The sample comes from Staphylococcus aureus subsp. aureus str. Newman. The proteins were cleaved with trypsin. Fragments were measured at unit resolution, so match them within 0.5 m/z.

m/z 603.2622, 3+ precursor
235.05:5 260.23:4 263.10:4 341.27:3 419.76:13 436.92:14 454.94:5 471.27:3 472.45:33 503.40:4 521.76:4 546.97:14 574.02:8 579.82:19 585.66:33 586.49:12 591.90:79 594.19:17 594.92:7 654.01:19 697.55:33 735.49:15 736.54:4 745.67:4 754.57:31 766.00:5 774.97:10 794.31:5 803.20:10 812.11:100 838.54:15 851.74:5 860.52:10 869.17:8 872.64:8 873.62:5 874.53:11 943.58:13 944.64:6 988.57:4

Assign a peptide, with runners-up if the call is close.
ANDNSDVSTNDYHDIK (confident)

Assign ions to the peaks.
{"y2 +IK": 260.23, "y9²⁺": 546.97, "y11²⁺ +DV": 654.01, "y12²⁺ +S": 697.55, "y13²⁺ +N": 754.57, "y14²⁺ +D": 812.11, "y15²⁺ +N": 869.17, "y15³⁺": 579.82, "b8": 803.20, "b14²⁺": 774.97, "b14-H2O²⁺": 766.00}